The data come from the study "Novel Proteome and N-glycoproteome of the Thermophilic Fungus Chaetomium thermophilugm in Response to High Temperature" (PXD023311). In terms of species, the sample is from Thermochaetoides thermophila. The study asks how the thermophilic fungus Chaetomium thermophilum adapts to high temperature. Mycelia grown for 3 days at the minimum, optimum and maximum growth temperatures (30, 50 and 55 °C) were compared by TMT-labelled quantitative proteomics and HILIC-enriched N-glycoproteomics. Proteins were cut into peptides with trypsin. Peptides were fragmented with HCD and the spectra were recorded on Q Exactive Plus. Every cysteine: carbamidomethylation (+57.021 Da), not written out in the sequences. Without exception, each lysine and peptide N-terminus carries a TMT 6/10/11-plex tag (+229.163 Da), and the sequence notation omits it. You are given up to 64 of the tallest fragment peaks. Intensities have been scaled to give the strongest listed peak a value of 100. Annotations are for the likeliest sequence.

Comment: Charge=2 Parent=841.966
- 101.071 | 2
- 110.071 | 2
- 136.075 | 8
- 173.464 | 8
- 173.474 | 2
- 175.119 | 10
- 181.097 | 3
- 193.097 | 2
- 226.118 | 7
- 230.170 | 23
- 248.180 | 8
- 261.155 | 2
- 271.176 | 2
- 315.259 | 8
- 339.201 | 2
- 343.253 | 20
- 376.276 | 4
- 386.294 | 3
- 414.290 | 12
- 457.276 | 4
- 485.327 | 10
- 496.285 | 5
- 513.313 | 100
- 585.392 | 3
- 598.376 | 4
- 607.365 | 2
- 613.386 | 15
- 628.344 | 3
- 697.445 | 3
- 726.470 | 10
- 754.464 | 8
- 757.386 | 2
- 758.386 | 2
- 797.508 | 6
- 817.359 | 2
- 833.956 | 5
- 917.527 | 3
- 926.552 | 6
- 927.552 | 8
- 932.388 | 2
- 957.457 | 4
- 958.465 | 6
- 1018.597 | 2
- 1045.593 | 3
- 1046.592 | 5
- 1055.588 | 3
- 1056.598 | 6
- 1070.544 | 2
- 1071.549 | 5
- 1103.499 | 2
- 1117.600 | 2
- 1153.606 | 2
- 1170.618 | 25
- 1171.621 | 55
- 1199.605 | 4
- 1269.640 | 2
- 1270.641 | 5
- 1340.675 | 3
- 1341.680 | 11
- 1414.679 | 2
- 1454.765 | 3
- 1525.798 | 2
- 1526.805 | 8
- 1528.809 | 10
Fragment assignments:
ion	m/z
y1 +R	175.12
y4 +PQL	513.31
y5 +D	628.34
y6 +E	757.39
y8 +AE	957.46
y9 +L	1070.54
y11 +AQ	1269.64
y12 +A	1340.68
b1 +L	343.25
b2 +A	414.29
b3 +A	485.33
b4 +Q	613.39
b5 +L	726.47
b6 +A	797.51
b7 +E	926.55
b8 +E	1055.59
b9 +D	1170.62
y2-NH3	271.18
y4-NH3	496.29
a1	315.26
a2	386.29
a4	585.39
PQ internal	226.12
PQL internal	339.20
imm(Q)	101.07
cleaved tag	230.17
Candidate: LAAQLAEEDPQLR (prob. 99%)
PTMs: only the fixed ones | Theoretical neutral mass: 1681.9202 Da | Backbone bonds with an ion: 10 of 12 | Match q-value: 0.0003 | Protein match: Coatomer subunit gamma (CTHT_0012100, G0S125) | Residues: 253-265 | Observed mass: 1681.917 Da